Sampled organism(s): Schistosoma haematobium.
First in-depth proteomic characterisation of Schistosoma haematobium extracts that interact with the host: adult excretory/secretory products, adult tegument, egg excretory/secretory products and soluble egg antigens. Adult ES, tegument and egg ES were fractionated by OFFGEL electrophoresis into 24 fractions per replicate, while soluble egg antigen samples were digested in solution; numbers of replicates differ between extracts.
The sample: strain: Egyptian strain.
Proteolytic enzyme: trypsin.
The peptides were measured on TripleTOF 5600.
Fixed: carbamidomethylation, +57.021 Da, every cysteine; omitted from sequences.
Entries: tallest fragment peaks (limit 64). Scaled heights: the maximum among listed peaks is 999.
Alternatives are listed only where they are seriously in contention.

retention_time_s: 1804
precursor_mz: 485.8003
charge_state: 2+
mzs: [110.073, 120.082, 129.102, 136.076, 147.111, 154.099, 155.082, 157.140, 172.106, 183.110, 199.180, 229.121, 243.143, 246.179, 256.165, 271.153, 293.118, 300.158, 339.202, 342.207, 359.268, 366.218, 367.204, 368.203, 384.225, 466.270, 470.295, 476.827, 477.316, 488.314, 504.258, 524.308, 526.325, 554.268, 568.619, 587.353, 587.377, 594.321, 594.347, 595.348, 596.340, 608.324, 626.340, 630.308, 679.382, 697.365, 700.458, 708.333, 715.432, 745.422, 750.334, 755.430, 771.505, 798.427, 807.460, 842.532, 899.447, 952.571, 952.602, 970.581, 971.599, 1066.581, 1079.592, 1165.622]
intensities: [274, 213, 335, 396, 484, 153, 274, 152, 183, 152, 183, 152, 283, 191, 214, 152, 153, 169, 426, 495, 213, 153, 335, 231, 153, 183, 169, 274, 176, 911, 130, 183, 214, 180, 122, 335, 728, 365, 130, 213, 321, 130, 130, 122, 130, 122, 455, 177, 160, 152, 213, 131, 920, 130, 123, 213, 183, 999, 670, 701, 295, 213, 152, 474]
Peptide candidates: {"QAALVELVK": 0.99}
Chemical formula: C44H79N11O13; Theoretical neutral mass: 969.5859 Da; Share of listed intensity explained: 37%; Cleavages seen: 8 of 8; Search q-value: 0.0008; Neutral mass: 969.586 Da; Residues the ladder does not order: none
Peak identities: 147.111 y1, 246.179 y2, 359.268 y3, 488.314 y4, 587.377 y5, 700.458 y6, 771.505 y7, 842.532 y8, 384.225 b4, 129.102 y1-18, 470.295 y4-18, 366.218 b4-18, 367.204 b4-17, 466.270 b5-17, 594.321 b6-18, 807.460 b8-17, 172.106 a2, 243.143 a3, 256.165 int. AAL